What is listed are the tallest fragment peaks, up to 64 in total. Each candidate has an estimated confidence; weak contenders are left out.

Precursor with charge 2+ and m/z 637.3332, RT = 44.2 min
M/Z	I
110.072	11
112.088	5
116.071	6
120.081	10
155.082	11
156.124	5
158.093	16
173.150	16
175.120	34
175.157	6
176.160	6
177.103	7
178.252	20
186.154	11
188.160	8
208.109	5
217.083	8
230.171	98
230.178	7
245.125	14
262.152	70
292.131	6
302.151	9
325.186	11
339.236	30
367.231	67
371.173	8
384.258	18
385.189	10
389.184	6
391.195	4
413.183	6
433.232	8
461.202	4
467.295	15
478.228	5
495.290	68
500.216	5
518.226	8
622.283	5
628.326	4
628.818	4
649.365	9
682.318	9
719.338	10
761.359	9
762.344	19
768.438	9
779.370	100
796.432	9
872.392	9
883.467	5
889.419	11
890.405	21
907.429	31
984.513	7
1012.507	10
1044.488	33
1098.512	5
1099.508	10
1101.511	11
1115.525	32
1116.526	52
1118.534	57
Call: (tmt)-HQPGFSESR
Est. probability: 0.99
PTMs: a TMT 6/10/11-plex tag on the N-terminus
Calculated monoisotopic mass: 1272.6414 Da
Mass error: +8.2 ppm
Bond coverage: 8 of 8
Source protein: FAD dependent oxidoreductase (Dhaf_3145, B8G1B5)
Observed mass: 1272.652 Da
Marked peaks:
- immonium H, 110.072
- immonium R-NH3, 112.088
- immonium F, 120.081
- internal-PG, 155.082
- y1-NH3, 158.093
- y1, 175.120
- internal-SE, 217.083
- intact tag, 230.171
- y2-NH3, 245.125
- y2, 262.152
- internal-GFS, 292.131
- internal-PGF, 302.151
- b4++, 325.186
- a1, 339.236
- b1, 367.231
- internal-PGFS, 389.184
- y3, 391.195
- b6-H2O++, 433.232
- y4-NH3, 461.202
- a2, 467.295
- y4, 478.228
- b2, 495.290
- internal-PGFSE, 518.226
- precursor-H2O++, 628.326
- precursor-NH3++, 628.818
- b4, 649.365
- y6, 682.318
- y7-H2O, 761.359
- y7-NH3, 762.344
- a5, 768.438
- y7, 779.370
- b5, 796.432
- b6, 883.467
- y8-H2O, 889.419
- y8-NH3, 890.405
- y8, 907.429
- a7, 984.513
- b7, 1012.507

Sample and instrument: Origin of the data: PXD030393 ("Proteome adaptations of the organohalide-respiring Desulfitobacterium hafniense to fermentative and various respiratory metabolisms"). Taxon: Desulfitobacterium hafniense DCB-2. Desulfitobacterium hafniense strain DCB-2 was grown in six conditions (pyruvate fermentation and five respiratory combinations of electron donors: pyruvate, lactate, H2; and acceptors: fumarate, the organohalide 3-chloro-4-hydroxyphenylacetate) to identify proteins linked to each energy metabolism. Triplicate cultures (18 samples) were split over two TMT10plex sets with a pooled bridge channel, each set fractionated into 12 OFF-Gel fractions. Sample conditions: strain: DCB-2; material: cells; extract: OFF-Gel peptide fraction; fraction: 09. Proteins were cut into peptides with trypsin. Instrument: Orbitrap Fusion Lumos (fragmentation by HCD).